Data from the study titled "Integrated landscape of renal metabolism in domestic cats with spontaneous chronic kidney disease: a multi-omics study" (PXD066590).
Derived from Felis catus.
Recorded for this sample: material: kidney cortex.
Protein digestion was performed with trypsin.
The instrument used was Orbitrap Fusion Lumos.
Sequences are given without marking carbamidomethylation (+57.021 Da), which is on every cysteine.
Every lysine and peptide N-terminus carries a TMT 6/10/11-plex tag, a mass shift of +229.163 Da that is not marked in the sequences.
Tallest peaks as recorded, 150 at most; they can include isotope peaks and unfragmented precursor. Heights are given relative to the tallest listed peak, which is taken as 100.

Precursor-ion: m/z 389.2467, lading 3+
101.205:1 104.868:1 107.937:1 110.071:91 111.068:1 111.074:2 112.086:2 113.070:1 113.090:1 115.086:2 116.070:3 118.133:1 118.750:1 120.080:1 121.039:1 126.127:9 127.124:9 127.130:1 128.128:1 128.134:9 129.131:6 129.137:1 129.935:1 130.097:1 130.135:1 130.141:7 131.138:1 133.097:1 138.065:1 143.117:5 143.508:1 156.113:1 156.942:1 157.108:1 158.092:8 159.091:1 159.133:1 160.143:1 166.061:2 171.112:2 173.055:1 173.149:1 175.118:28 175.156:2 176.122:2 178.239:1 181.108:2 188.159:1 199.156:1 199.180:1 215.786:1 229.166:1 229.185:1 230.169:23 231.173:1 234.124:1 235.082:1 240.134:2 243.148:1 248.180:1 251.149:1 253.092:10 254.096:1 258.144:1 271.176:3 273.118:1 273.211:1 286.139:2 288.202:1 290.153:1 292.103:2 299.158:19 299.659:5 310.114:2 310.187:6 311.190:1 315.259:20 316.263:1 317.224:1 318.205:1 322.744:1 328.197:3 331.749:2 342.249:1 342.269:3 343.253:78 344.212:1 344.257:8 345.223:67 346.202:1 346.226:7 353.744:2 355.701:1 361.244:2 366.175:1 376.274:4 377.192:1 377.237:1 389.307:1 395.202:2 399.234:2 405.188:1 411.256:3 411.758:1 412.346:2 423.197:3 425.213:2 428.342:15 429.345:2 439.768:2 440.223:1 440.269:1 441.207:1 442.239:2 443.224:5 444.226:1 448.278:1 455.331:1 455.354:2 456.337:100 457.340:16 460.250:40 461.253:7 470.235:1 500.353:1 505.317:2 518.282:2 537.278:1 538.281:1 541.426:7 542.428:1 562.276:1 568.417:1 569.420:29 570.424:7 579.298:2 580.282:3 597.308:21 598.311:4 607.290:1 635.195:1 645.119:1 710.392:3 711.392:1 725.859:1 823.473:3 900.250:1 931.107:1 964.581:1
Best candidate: LLIHDGIR
Certainty: 99%
PTMs: only the fixed ones
Monoisotopic mass: 1164.7182 Da
Share of listed intensity explained: 88%
From protein: Phospholysine phosphohistidine inorganic pyrophosphate phosphatase (LHPP, A0ABI7WQA4)
Termini: one end was not made by the enzyme
Residues whose order the peaks leave open: none
Fragment annotation: imm. H at 110.07, imm. H isotope at 111.07, imm. R-17 at 112.09, imm. R-17 isotope at 113.09, reporter at 126.13, reporter at 127.12, reporter at 127.13, reporter at 128.13, reporter at 128.13, reporter at 129.13, reporter at 129.14, reporter at 130.14, reporter at 130.14, reporter at 131.14, internal GI-28 at 143.12, y1-18 at 157.11, y1-17 at 158.09, internal GI at 171.11, internal DG at 173.06, y1 at 175.12, y1 isotope at 176.12, intact tag at 230.17, intact tag isotope at 231.17, internal IH at 251.15, internal HD at 253.09, internal HD isotope at 254.10, y2-17 at 271.18, internal DGI at 286.14, y2 at 288.20, y5-18^2+ at 290.15, y5^2+ at 299.16, y5^2+ isotope at 299.66, internal HDG at 310.11, a1 at 315.26, a1 isotope at 316.26, y3-17 at 328.20, b1 at 343.25, b1 isotope at 344.26, y3 at 345.22, y3 isotope at 346.23, b4^2+ at 353.74, y6^2+ at 355.70, internal IHD at 366.18, b5^2+ at 411.26, b5^2+ isotope at 411.76, internal IHDG at 423.20, a2 at 428.34, a2 isotope at 429.35, b6^2+ at 439.77, b6^2+ isotope at 440.27, y4-18 at 442.24, y4-17 at 443.22, y4-17 isotope at 444.23, b2 at 456.34, b2 isotope at 457.34, y4 at 460.25, y4 isotope at 461.25, a3 at 541.43, a3 isotope at 542.43, b3 at 569.42, b3 isotope at 570.42, y5-18 at 579.30, y5-17 at 580.28, y5 at 597.31, y5 isotope at 598.31, y6 at 710.39, y6 isotope at 711.39, y7 at 823.47